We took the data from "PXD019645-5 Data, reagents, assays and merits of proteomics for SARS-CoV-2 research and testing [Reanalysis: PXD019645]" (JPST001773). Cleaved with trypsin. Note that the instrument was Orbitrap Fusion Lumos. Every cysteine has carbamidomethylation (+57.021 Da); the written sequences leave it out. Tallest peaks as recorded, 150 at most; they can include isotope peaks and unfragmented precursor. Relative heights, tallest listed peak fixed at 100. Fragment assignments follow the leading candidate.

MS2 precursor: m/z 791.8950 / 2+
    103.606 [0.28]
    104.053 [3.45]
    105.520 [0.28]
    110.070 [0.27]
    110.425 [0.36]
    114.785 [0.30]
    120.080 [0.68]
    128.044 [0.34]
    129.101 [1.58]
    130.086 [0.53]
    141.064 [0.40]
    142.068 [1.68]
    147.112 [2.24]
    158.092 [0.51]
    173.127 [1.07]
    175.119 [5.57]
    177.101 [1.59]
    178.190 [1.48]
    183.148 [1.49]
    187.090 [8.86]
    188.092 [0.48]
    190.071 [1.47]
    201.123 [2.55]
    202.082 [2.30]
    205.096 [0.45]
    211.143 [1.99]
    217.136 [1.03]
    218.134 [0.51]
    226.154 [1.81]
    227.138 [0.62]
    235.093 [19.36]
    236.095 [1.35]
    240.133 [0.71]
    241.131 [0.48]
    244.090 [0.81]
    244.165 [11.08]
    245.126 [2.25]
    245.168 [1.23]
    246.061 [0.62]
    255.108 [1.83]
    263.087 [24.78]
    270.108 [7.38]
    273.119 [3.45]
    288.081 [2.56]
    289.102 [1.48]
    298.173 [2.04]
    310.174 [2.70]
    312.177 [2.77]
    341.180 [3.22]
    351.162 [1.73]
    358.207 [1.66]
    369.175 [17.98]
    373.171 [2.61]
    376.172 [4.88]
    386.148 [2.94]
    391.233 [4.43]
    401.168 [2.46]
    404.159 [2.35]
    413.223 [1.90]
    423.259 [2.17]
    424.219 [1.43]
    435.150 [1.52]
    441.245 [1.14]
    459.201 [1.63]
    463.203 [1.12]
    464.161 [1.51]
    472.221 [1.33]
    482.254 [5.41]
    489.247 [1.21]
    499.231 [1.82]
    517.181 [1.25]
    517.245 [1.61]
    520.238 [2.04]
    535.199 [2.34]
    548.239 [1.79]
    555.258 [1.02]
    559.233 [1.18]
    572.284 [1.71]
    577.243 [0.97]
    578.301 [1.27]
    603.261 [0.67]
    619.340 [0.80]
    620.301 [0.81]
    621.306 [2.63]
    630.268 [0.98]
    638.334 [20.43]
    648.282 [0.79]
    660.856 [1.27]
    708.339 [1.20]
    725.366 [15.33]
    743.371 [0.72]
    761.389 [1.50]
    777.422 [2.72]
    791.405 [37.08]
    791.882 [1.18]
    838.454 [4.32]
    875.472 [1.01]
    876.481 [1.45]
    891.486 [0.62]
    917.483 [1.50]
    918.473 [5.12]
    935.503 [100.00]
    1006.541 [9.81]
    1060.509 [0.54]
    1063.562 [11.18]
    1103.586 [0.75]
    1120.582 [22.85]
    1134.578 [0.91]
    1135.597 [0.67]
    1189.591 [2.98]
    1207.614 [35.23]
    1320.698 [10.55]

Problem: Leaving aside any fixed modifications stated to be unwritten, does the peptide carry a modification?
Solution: No.

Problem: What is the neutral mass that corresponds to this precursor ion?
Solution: 1581.775 Da. Working: subtract the proton mass 1.00728 from the m/z, then multiply by 2.

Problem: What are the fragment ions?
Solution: y(1) +R at 175.12; y(2) +H at 312.18; y(3) +T at 413.22; y(5) +PQ at 638.33; y(6) +S at 725.37; y(7) +L at 838.45; y(8) +P at 935.50; y(9) +A at 1006.54; y(10) +G at 1063.56; y(11) +G at 1120.58; y(12) +S at 1207.61; y(13) +L at 1320.70; y(13)(2+) at 660.86; b(2) +MM at 263.09; b(3) +L at 376.17; b(4) +S at 463.20; b(6) +GG at 577.24; b(7) +A at 648.28; y(1)-NH3 at 158.09; y(5)-NH3 at 621.31; y(6)-NH3 at 708.34; y(8)-NH3 at 918.47; b(6)-H2O at 559.23; b(7)-H2O at 630.27; a(2) at 235.09; int. LS-CO at 173.13; int. PL-CO at 183.15; int. LS at 201.12; int. SGG at 202.08; int. PL at 211.14; int. SGGA at 273.12; int. PLS at 298.17; immonium M at 104.05; immonium H at 110.07; a(2) M+1 at 236.10

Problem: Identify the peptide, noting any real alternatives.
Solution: MMLSGGAPLSPQTHR (prob. 0.99)

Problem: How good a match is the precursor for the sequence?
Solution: The theoretical m/z is 791.8951, which gives an error of -0.1 ppm.

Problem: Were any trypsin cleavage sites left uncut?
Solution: No.